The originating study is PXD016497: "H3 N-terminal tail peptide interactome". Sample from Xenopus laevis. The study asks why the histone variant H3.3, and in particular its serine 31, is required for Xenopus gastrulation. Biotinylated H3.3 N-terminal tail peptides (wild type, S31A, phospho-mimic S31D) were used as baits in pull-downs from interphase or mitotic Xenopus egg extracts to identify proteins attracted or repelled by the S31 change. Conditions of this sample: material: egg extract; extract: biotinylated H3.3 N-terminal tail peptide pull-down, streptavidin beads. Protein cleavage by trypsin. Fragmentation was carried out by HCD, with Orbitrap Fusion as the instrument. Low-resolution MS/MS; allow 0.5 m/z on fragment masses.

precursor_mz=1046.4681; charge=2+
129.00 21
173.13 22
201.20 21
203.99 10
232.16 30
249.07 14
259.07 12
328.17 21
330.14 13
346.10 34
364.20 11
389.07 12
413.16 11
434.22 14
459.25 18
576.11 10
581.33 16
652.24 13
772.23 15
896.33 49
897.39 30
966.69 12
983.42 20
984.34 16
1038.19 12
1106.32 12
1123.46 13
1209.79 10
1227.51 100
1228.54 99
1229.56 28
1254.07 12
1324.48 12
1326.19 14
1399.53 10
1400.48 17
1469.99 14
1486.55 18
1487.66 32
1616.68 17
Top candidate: EFSIESGDPFSPFAFSN(deam)GR (firm)
Modified residues: deamidation on N17
Calculated mass: 2090.9222 Da
Precursor mass error: -0.2 ppm
Share of listed intensity explained: 48%
Backbone bonds with an ion: 10 of 18
Taxon: Xenopus laevis
Observed mass: 2090.922 Da
Residues the ladder does not order: E1-S3, I4-E5, G7-D8, P9-F10, P12-F13, S16-N17, G18-R19
Matched peaks:
y2	232.16
a2	249.07
b2-H2O	259.07
y3-NH3	330.14
b3-H2O	346.10
b3	364.20
y4	434.22
b4-H2O	459.25
y5	581.33
y6	652.24
y8	896.33
y8 M+1	897.39
y9	983.42
y11	1227.51
y12-H2O	1324.48
y13	1399.53
y14	1486.55